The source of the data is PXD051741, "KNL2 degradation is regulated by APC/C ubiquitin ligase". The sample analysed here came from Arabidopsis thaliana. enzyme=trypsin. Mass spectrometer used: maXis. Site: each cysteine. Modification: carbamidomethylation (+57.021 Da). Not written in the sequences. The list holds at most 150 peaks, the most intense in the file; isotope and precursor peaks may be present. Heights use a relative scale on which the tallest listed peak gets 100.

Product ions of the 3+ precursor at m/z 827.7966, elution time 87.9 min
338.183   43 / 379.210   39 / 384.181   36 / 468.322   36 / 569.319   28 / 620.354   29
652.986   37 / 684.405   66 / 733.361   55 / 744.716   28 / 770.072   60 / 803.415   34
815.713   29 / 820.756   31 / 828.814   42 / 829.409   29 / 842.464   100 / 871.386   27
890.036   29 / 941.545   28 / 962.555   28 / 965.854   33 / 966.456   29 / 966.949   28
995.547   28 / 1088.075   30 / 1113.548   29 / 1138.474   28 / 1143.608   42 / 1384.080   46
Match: ILQLLSETVEVLSDVSAPDLALR, probability 60%
Matched peaks: 468.322 -> b4 | 684.405 -> y6 | 842.464 -> y8 | 941.545 -> y9 | 1143.608 -> y11